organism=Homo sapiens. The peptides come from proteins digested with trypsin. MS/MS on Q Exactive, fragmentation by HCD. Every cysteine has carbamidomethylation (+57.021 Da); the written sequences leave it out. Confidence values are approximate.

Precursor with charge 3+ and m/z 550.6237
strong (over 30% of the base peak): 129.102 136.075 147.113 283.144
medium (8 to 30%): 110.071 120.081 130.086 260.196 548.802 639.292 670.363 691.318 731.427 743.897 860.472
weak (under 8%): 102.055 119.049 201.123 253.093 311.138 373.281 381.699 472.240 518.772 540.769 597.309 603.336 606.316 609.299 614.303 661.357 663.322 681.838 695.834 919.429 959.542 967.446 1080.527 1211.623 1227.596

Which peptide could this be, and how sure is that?
YFKDHVEKDDIIK
P(correct): 0.99
Runners-up: none in contention

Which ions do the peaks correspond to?
imm(E)	102.055
imm(H)	110.071
imm(F)	120.081
y1-H2O	129.102
y1-NH3	130.086
imm(Y)	136.075
y1	147.113
DH internal	253.093
y2	260.196
a2	283.144
b2	311.138
y3	373.281
VEKD internal	472.240
y9^2	548.802
y10-H2O^2	597.309
y5	603.336
y10^2	606.316
b10^2	639.292
y11-H2O^2	661.357
a5	663.322
y11^2	670.363
b5	691.318
b11^2	695.834
y6	731.427
y12^2	743.897
y7	860.472
b7	919.429
y8	959.542
y10	1211.623

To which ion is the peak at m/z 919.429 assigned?
What appears at m/z 919.429 is b7, namely the first 7 residues (YFKDHVE), charge 1+.